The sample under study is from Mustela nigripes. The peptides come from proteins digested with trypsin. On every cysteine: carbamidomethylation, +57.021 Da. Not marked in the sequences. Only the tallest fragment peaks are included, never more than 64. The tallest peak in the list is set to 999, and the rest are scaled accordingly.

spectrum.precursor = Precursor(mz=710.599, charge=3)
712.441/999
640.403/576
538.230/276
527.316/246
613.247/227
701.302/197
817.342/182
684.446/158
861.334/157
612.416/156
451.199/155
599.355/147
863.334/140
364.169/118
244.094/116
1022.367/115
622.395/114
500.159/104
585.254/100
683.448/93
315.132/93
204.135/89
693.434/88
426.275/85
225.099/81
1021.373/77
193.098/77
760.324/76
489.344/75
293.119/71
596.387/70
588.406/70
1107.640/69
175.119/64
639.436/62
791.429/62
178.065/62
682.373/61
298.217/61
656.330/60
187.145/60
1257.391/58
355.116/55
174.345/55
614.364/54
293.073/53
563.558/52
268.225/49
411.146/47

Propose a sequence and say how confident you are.
HSDCIFGYECCYSSCGK - 0.99

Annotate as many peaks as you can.
y2 at 204.135; b2 at 225.099; y3 at 364.169; y4 at 451.199; b4 at 500.159; y5 at 538.230; a5 at 585.254; b5 at 613.247; y6 at 701.302; b6 at 760.324; b7 at 817.342; y7 at 861.334; y8 at 1021.373